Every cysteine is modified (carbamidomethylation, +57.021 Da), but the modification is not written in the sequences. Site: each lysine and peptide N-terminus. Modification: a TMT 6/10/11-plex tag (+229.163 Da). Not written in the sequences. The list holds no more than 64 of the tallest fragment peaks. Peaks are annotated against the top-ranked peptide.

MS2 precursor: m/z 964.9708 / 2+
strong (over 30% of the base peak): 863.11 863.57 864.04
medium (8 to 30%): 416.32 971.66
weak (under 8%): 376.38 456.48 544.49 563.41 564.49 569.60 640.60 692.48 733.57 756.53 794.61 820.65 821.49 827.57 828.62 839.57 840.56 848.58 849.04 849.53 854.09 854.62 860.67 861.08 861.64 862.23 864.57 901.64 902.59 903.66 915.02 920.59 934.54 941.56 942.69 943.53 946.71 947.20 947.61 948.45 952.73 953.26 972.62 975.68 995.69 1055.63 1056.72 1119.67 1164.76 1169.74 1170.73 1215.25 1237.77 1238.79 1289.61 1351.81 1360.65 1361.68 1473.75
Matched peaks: {"692.48": "y5", "839.57": "y6", "1289.61": "y10", "1360.65": "y11", "456.48": "b2", "569.60": "b3", "640.60": "b4", "860.67": "b6", "975.68": "b7", "1237.77": "b9", "1351.81": "b10", "840.56": "y6 M+1", "1238.79": "b9 M+1", "1361.68": "y11 M+1"}
Sequences that fit:
- LLLAGYDDFNCNVW, 0.90
Elemental formula: C86[13C]4H130N19[15N]O25S
Precursor error: -3.7 ppm
Matched intensity: 10%
Cleavages seen: 8 of 13
Precursor neutral mass: 1927.927 Da

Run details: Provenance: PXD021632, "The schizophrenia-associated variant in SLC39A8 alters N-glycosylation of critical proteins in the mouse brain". Sample conditions: organism: Mus musculus; material: cerebral cortex; time: adult; extract: N-glycopeptides (HILIC and multi-lectin enrichment, PNGase F deglycosylated); fraction: 12. The digestion used trypsin. The instrument in this experiment was Orbitrap Fusion Lumos; ions were fragmented by CID. MS2 resolution: low (0.5 m/z tolerance).